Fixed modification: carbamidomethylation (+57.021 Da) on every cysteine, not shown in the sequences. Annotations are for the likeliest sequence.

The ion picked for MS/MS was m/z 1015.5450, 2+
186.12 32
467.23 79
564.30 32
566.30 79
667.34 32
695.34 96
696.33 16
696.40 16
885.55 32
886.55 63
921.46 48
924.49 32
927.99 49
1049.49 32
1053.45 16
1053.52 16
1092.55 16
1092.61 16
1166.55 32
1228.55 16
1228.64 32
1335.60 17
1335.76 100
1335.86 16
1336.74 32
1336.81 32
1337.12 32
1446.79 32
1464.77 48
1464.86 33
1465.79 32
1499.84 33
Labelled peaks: y13 = 1335.76, b4 = 467.23, b5 = 566.30, b6 = 695.34, y14-H2O = 1446.79
Leading candidate: DLTHVEPPTDVDVILAAPK
Confidence in the match: 0.60
Observed mass: 2029.075 Da

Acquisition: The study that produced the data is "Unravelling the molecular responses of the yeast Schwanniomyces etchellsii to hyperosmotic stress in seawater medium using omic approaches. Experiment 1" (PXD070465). Experimental condition: organism: Schwanniomyces etchellsii; strain: CECT 11406; material: yeast cells. Proteins were digested with trypsin. Source instrument: TripleTOF 6600+.